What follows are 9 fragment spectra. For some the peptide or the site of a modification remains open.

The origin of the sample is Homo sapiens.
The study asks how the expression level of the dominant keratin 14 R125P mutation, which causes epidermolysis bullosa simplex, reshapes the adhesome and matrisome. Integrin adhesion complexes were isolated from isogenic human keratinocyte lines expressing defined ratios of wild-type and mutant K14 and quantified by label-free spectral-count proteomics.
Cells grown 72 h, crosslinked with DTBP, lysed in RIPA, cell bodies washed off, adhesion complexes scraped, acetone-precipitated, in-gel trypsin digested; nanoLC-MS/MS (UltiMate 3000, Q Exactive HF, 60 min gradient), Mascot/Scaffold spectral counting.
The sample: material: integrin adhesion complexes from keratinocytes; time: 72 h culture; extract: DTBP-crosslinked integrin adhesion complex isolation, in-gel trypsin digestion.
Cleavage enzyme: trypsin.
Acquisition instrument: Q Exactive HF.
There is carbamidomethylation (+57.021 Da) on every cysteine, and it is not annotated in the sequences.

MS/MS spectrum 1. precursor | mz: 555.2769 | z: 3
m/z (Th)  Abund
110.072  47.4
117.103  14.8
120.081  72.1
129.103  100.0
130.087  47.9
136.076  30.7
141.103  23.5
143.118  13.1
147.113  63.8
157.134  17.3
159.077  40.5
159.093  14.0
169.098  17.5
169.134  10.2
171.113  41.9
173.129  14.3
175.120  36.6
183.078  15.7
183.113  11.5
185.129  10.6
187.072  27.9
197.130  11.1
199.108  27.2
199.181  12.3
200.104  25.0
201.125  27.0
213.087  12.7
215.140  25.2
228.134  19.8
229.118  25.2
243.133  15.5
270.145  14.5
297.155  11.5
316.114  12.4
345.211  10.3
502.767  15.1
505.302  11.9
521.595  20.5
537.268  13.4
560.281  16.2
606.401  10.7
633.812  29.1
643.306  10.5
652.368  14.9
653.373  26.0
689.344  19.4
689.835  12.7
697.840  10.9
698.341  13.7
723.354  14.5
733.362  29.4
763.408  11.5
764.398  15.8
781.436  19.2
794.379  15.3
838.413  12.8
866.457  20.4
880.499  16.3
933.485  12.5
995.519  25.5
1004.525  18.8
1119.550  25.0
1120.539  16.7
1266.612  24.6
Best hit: TPAQFDADELRAAMK
Conf.: 99%
Close rivals: nothing close
Mods: none
Chemical formula: C71H114N20O24S
Protein: Annexin A1 (ANXA1, P04083)
Species: Homo sapiens
Labelled peaks:
immonium F	120.081
y(1)-H2O	129.103
y(1)-NH3	130.087
y(1)	147.113
a(2)	171.113
b(2)	199.108
b(3)	270.145
int. PAQ	297.155
int. ADE	316.114
y(6) 2+	345.211
y(9) 2+	502.767
y(14) 3+	521.595
y(10) 2+	560.281
y(11) 2+	633.812
y(12) 2+	697.840
y(12) 2+ isotope	698.341
y(13) 2+	733.362
y(8)	933.485
y(9)	1004.525
y(10)	1119.550
y(11)	1266.612

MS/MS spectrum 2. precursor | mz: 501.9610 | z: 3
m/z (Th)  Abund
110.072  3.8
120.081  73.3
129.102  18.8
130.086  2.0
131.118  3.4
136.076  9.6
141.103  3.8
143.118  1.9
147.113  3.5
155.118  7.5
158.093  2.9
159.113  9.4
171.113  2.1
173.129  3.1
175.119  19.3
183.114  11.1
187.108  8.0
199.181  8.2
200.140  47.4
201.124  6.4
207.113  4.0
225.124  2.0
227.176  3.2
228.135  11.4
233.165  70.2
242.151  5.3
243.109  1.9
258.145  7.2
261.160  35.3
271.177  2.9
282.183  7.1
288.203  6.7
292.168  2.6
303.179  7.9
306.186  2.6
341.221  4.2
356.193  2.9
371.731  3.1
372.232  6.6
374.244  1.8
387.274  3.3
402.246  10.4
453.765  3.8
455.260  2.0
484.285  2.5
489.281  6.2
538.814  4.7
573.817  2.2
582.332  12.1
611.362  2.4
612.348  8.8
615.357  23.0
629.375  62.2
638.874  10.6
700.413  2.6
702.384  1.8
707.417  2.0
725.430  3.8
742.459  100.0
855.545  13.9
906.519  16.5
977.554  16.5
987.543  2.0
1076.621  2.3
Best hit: NLLSVAYKNVVGAR
Conf.: 99%
Close rivals: nothing close
Mods: none
Chemical formula: C67H114N20O19
Labelled peaks:
immonium Y	136.076
y(1)-NH3	158.093
y(1)	175.119
a(2)	200.140
b(2)	228.135
int. SVA	258.145
y(3)	303.179
b(3)	341.221
y(7) 2+	372.232
y(4)	402.246
y(8) 2+	453.765
y(5)-NH3	484.285
y(9) 2+	489.281
y(10) 2+	538.814
y(11)-NH3 2+	573.817
y(11) 2+	582.332
y(6)	615.357
y(12) 2+	638.874
y(8)	906.519
y(9)	977.554
y(10)	1076.621

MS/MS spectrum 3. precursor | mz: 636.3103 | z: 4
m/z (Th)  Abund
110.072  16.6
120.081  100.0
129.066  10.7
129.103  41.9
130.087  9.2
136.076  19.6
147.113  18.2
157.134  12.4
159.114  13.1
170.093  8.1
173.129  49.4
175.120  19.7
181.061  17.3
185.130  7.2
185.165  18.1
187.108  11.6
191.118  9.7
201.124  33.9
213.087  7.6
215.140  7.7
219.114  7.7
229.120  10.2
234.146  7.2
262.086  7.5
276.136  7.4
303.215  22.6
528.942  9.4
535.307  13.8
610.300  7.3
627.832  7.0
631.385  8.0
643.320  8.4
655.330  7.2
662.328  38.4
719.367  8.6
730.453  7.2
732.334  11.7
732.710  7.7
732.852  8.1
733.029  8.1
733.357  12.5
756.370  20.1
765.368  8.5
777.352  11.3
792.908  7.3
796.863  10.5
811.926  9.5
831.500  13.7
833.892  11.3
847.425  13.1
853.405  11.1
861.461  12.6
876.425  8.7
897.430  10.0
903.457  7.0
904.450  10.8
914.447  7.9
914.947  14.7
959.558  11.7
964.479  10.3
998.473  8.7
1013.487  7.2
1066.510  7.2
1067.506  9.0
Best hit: GAFASLSELHCDKLHVDPENFR
Conf.: 90%
Close rivals: nothing close
Mods: only the fixed ones
Chemical formula: C111H168N32O35S
Protein: Hemoglobin fetal subunit beta (P02081)
Species: Bos taurus
Labelled peaks:
immonium H	110.072
immonium F	120.081
b(2)	129.066
y(1)	175.120
b(3)	276.136
y(10) 2+	627.832
y(5)	662.328
y(19) 3+	756.370
b(14) 2+	765.368
y(6)	777.352
b(15) 2+	833.892
y(7)	876.425
y(16) 2+	998.473

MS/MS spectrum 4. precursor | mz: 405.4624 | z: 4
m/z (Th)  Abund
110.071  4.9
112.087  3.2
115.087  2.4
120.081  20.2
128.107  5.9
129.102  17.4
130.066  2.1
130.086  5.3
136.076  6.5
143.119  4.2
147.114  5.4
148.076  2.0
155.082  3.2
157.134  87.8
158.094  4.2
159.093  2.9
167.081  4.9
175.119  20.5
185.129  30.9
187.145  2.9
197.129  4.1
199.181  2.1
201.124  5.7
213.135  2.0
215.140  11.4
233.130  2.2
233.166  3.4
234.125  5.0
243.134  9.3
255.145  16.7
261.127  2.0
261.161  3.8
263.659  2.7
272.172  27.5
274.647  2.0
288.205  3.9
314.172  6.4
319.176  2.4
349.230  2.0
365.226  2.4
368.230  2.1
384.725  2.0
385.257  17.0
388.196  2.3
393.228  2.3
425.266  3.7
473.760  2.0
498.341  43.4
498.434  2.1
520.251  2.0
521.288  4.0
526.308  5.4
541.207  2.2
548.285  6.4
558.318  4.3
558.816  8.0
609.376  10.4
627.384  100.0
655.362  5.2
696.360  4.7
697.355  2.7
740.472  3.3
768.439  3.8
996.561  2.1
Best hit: M[+15.9949]SPYKDILETHLR
Conf.: 90%
Close rivals: nothing close
Mods: oxidation on M1
Chemical formula: C71H115N19O22S
Protein: DNA-dependent protein kinase catalytic subunit (PRKDC, P78527)
Species: Homo sapiens
Labelled peaks:
immonium H	110.071
immonium R-NH3	112.087
immonium Y	136.076
y(1)-NH3	158.094
y(1)	175.119
y(3) 2+	213.135
y(4)-NH3 2+	255.145
y(4) 2+	263.659
y(2)	288.205
y(5)-H2O 2+	319.176
y(6) 2+	384.725
y(3)	425.266
y(4)	526.308
y(5)	655.362
y(6)	768.439
y(8)	996.561

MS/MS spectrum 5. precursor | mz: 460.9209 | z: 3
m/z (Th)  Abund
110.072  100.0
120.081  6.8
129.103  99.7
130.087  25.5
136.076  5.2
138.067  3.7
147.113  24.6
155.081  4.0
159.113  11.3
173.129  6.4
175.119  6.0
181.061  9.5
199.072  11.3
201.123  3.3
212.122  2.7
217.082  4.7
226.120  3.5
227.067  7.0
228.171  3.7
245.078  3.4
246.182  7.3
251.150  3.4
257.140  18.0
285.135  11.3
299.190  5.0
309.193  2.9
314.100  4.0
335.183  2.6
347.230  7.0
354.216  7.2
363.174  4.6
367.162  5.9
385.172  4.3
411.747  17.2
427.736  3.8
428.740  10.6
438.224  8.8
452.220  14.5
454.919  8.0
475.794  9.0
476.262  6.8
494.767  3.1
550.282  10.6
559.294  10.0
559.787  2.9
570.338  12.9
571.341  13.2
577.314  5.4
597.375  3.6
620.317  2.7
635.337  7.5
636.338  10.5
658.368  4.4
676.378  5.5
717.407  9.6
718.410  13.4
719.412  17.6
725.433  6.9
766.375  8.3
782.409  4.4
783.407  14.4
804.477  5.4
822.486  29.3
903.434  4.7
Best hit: EDSVKPGAHLTVK
Conf.: 99%
Close rivals: nothing close
Mods: none
Chemical formula: C60H101N17O20
Protein: Heterogeneous nuclear ribonucleoprotein A3 (HNRNPA3, P51991)
Species: Homo sapiens
Labelled peaks:
immonium H	110.072
y(1)-H2O	129.103
y(1)-NH3	130.087
y(1)	147.113
int. PG	155.081
int. TV-CO	173.129
int. TV	201.123
a(2)	217.082
int. PGA	226.120
b(2)-H2O	227.067
y(2)-H2O	228.171
b(2)	245.078
y(2)	246.182
int. HL	251.150
y(5) 2+	299.190
b(3)-H2O	314.100
y(3)	347.230
y(7)-H2O 2+	354.216
y(8) 2+	411.747
b(9)-H2O 2+	452.220
precursor-H2O 3+	454.919
y(9) 2+	475.794
int. PGAHL	476.262
int. PGAHLT	577.314
y(5)	597.375
y(7)	725.433
b(8)-H2O	766.375
y(8)-H2O	804.477
y(8)	822.486
b(9)-H2O	903.434

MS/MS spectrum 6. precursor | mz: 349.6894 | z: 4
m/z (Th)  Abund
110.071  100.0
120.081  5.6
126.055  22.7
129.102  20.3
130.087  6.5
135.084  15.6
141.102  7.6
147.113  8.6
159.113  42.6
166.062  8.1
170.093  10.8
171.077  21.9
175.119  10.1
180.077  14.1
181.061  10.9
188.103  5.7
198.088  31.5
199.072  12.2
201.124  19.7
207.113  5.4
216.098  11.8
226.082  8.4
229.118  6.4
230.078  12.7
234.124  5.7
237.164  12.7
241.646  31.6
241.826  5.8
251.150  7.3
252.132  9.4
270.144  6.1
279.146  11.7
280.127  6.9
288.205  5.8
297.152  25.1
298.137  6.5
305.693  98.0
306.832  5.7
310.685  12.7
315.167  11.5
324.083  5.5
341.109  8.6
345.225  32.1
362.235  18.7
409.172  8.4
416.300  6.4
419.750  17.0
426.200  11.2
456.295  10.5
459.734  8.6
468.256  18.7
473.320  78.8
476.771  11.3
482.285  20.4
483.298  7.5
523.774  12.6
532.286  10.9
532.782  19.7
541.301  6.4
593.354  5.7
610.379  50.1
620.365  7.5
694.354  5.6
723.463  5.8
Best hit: QSVENDIHGLRK
Conf.: 99%
Close rivals: nothing close
Mods: none
Chemical formula: C58H98N20O20
Protein: Keratin, type I cytoskeletal 18 (KRT18, P05783)
Species: Homo sapiens
Labelled peaks:
immonium H	110.071
y(1)-H2O	129.102
y(1)-NH3	130.087
y(1)	147.113
a(2)	188.103
b(2)-H2O	198.088
b(2)-NH3	199.072
int. VE-CO	201.124
b(2)	216.098
int. VE	229.118
int. ND	230.078
y(4) 2+	237.164
y(6) 3+	241.826
int. IH	251.150
b(3)-NH3	298.137
y(5) 2+	305.693
b(3)	315.167
y(6) 2+	362.235
y(3)	416.300
y(7) 2+	419.750
b(4)-H2O	426.200
y(4)-NH3	456.295
y(8)-NH3 2+	468.256
y(4)	473.320
y(8) 2+	476.771
y(9)-H2O 2+	532.286
y(9)-NH3 2+	532.782
y(5)-NH3	593.354
y(5)	610.379
y(6)	723.463

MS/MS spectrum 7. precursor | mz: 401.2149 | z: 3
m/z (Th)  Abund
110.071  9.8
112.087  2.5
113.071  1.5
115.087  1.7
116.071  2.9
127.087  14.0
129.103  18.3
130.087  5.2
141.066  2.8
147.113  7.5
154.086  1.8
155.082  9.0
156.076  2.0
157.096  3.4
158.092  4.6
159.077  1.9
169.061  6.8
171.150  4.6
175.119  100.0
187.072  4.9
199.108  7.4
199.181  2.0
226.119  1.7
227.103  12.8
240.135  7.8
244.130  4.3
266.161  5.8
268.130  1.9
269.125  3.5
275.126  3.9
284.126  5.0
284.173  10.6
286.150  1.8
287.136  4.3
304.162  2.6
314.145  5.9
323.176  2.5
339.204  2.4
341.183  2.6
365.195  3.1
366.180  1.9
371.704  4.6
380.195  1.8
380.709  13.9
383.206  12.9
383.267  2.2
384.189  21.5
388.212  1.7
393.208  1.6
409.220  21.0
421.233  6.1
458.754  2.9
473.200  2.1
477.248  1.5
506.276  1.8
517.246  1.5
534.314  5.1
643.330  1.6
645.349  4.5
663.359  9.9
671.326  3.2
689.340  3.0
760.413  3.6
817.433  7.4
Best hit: EGVVGPELHHK
Conf.: 99%
Close rivals: nothing close
Mods: none
Chemical formula: C53H84N16O16
Protein: Plectin (PLEC, Q15149)
Species: Homo sapiens
Labelled peaks:
immonium H	110.071
y(1)-H2O	129.103
y(1)-NH3	130.087
y(1)	147.113
a(2)	159.077
b(2)-H2O	169.061
b(2)	187.072
y(2)-H2O	266.161
b(3)-H2O	268.130
int. GPE	284.126
y(2)	284.173
y(5)-H2O 2+	323.176
y(6)-H2O 2+	371.704
int. ELH	380.195
y(6) 2+	380.709
int. LHH	388.212
y(7) 2+	409.220
y(3)	421.233
y(8) 2+	458.754
int. PELH	477.248
y(4)	534.314
y(5)-H2O	645.349
y(5)	663.359
y(6)	760.413
y(7)	817.433

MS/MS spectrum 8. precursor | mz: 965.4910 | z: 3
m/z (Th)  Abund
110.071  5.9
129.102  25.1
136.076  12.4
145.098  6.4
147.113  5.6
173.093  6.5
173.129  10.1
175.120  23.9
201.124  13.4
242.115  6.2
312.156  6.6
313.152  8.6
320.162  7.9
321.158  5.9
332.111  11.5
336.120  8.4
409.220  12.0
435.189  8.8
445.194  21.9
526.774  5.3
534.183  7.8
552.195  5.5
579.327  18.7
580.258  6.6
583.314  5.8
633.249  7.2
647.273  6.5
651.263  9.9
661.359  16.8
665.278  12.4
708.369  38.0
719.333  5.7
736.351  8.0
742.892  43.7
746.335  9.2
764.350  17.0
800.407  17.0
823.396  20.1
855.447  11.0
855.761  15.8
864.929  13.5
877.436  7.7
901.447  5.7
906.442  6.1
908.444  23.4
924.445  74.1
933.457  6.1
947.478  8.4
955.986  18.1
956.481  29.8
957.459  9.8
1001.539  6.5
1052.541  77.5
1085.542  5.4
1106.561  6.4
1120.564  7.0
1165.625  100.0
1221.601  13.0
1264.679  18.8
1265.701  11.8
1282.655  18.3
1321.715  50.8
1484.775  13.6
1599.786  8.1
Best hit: TASAPNLAETEKETAEHLDLAGASSRPK
Conf.: 60%
Close rivals: nothing close
Labelled peaks:
immonium H	110.071
y(1)-H2O	129.102
a(2)	145.098
y(1)	147.113
b(2)	173.093
b(3)-H2O	242.115
b(4)-H2O	313.152
b(8)-H2O	708.369
y(10)	1001.539
y(21) 2+	1120.564
y(24) 2+	1282.655

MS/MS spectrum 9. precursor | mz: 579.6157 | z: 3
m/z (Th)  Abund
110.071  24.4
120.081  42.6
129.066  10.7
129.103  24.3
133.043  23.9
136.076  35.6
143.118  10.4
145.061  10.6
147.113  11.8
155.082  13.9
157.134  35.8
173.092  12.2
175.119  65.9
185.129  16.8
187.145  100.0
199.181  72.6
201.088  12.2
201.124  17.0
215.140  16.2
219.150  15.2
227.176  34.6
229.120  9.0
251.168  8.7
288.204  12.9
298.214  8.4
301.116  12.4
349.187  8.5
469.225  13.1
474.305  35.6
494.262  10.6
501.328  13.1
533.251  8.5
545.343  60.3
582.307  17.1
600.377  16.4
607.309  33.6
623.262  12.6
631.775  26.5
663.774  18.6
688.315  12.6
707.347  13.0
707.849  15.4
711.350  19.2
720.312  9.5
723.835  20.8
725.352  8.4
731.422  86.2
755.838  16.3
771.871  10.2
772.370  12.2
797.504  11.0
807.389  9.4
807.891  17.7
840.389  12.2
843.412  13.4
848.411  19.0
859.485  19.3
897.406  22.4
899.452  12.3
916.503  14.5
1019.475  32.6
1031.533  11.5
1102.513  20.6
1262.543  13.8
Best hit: ILALCM[+15.9949]GNHELYMR
Conf.: 99%
Close rivals: nothing close
Mods: oxidation on M6
Chemical formula: C74H121N21O21S3
Labelled peaks:
immonium H	110.071
immonium C(cam)	133.043
immonium Y	136.076
y(1)	175.119
a(2)	199.181
b(2)	227.176
b(3)	298.214
y(3)	469.225
y(4)	582.307
y(10)-CH4SO 2+	631.775
y(10) 2+	663.774
y(11)-CH4SO 2+	688.315
y(5)	711.350
y(11) 2+	720.312
y(12)-CH4SO 2+	723.835
y(12) 2+	755.838
y(6)	848.411
y(8)	1019.475
y(9)-CH4SO	1102.513
y(10)-CH4SO	1262.543